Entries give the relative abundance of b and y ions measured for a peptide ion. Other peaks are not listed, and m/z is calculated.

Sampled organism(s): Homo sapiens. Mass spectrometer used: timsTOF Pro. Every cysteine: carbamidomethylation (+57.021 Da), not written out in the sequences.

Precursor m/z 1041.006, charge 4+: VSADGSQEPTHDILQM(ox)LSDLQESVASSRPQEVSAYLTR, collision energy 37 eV
373.172 / 25 "b4"
517.225 / 39 "b6"
552.314 / 44 "y4"
582.306 / 36 "y10 2+"
669.302 / 82 "b13 2+"
703.873 / 73 "y12 2+"
747.389 / 43 "y13 2+"
774.326 / 26 "b8"
782.908 / 56 "y14 2+"
832.442 / 83 "y15 2+"
875.958 / 100 "y16 2+"
919.933 / 57 "b17 2+"
940.479 / 65 "y17 2+"
963.449 / 47 "b18 2+"
1004.508 / 68 "y18 2+"
1061.050 / 39 "y19 2+"
1118.564 / 60 "y20 2+"
1162.080 / 91 "y21 2+"
1206.055 / 10 "b22 2+"
1334.624 / 24 "b25 2+"
1337.597 / 24 "b13"

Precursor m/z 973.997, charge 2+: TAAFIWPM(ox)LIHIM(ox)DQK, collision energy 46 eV
244.129 / 93 "b3"
275.171 / 64 "y2"
391.198 / 100 "b4"
504.282 / 50 "b5"
537.234 / 24 "y4"
650.318 / 48 "y5"
690.361 / 42 "b6"
787.377 / 34 "y6"
787.414 / 80 "b7"
1160.580 / 50 "y9"
1257.633 / 84 "y10"
1297.676 / 36 "b11"
1443.712 / 33 "y11"
1556.796 / 12 "y12"
1557.796 / 47 "b13"

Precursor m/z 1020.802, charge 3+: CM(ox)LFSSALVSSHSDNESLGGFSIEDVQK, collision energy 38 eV
308.073 / 67 "b2"
421.157 / 80 "b3"
489.267 / 100 "y4"
568.226 / 40 "b4"
618.309 / 12 "y5"
712.321 / 50 "b13 2+"
731.393 / 50 "y6"
742.290 / 41 "b6"
813.327 / 39 "b7"
818.425 / 11 "y7"
826.856 / 56 "b15 2+"
891.377 / 53 "b16 2+"
926.411 / 23 "b8"
965.494 / 46 "y8"
1018.464 / 15 "y19 2+"
1019.946 / 54 "b19 2+"
1022.515 / 56 "y9"
1025.479 / 59 "b9"
1048.457 / 49 "b20 2+"
1067.998 / 57 "y20 2+"
1079.537 / 27 "y10"
1165.507 / 73 "b22 2+"
1203.575 / 48 "y23 2+"
1222.049 / 45 "b23 2+"
1247.091 / 62 "y24 2+"
1320.625 / 22 "y25 2+"
1377.167 / 25 "y26 2+"

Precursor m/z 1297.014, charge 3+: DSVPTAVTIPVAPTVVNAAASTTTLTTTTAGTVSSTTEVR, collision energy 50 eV
274.187 / 54 "y2"
302.135 / 72 "b3"
504.278 / 66 "y4"
571.272 / 32 "b6"
605.325 / 31 "y5"
670.341 / 45 "b7"
692.357 / 11 "y6"
779.389 / 88 "y7"
878.458 / 29 "y8"
884.472 / 25 "b9"
979.505 / 44 "y9"
1036.527 / 66 "y10"
1107.564 / 45 "y11"
1151.631 / 42 "b12"
1208.612 / 31 "y12"
1369.706 / 100 "y28 2+"
1503.286 / 62 "y31 2+"
1610.351 / 12 "y33 2+"

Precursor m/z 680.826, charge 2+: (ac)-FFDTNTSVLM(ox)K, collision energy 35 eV
294.148 / 45 "y2"
337.155 / 86 "b2"
407.232 / 52 "y3"
452.182 / 100 "b3"
506.301 / 49 "y4"
553.229 / 19 "b4"
593.333 / 36 "y5"
694.380 / 85 "y6"
768.320 / 46 "b6"
808.423 / 60 "y7"
909.471 / 31 "y8"
1024.498 / 55 "y9"
1171.566 / 17 "y10"